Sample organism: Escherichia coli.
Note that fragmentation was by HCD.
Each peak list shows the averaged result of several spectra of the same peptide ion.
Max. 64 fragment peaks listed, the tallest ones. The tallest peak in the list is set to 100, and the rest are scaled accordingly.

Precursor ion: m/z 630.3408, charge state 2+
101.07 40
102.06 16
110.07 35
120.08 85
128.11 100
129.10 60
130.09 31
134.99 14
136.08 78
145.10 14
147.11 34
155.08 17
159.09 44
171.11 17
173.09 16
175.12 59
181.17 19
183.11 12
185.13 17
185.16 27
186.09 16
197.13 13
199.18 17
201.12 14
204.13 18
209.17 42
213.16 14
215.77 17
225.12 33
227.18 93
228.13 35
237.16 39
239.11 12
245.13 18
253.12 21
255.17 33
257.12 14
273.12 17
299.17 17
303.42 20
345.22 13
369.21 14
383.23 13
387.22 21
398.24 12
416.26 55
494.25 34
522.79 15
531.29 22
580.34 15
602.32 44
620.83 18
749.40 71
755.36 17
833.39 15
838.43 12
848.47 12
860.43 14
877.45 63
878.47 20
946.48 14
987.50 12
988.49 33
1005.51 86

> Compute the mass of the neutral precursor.
Neutral mass = 2 × (m/z − 1.00728) = 1258.667 Da.

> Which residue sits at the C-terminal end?
R = arginine.

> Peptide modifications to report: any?
Yes, report acetylation on the N-terminus.

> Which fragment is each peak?
175.12 → y1 +R
345.22 → y3 +GI
416.26 → y4 +A
531.29 → y5 +D
602.32 → y6 +A
749.40 → y7 +F
877.45 → y8 +Q
1005.51 → y9 +Q
255.17 → b2 +[Acetyl]-LV
383.23 → b3 +Q
860.43 → y8-17
987.50 → y9-18
988.49 → y9-17
237.16 → b2-18
128.11 → a1
227.18 → a2
171.11 → internal-GI
228.13 → internal-VQ
257.12 → internal-QQ
101.07 → imm. Q
120.08 → imm. F
878.47 → y8 isotope

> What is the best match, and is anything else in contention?
[Acetyl]-LVQQFADAGIR (prob. 99%)